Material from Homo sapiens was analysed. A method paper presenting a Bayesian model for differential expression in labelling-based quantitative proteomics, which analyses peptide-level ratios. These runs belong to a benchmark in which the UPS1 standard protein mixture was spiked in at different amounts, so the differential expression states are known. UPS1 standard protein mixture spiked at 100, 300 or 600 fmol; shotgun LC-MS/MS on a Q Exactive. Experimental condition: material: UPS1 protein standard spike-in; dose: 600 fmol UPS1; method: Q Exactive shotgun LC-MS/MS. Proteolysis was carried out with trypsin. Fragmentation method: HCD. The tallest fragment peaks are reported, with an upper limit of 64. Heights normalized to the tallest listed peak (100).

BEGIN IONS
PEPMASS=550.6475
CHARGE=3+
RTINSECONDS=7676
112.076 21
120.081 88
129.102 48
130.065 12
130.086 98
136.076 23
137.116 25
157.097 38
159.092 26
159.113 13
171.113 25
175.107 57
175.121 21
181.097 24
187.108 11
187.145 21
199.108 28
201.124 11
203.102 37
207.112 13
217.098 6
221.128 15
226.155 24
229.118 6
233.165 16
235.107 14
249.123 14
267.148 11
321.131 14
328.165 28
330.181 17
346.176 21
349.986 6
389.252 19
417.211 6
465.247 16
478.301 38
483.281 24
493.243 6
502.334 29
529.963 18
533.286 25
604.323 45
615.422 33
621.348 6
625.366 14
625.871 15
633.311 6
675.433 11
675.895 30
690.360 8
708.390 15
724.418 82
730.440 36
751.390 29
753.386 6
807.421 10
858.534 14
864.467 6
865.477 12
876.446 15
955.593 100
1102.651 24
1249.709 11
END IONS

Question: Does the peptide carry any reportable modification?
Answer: No, none to report.

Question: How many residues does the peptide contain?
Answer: It contains 14 residues.

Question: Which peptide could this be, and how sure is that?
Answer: TTPTFFPKDILTLR - 99%

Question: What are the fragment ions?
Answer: immonium F at 120.081; int TP-CO at 171.113; a2 at 175.107; y1 at 175.121; int TP-H2O at 181.097; int TP at 199.108; int DI-CO at 201.124; b2 at 203.102; int TF-CO at 221.128; int PK at 226.155; int DI at 229.118; int TF at 249.123; int PTF-H2O at 328.165; int PTF at 346.176; y3 at 389.252; y8++ at 478.301; y12+++ at 483.281; int PTFF at 493.243; y4 at 502.334; y5 at 615.422; y10++ at 625.366; y10++ isotope at 625.871; y11++ at 675.895; y12++ at 724.418; y6 at 730.440; y7 at 858.534; y8 at 955.593; y9 at 1102.651; y10 at 1249.709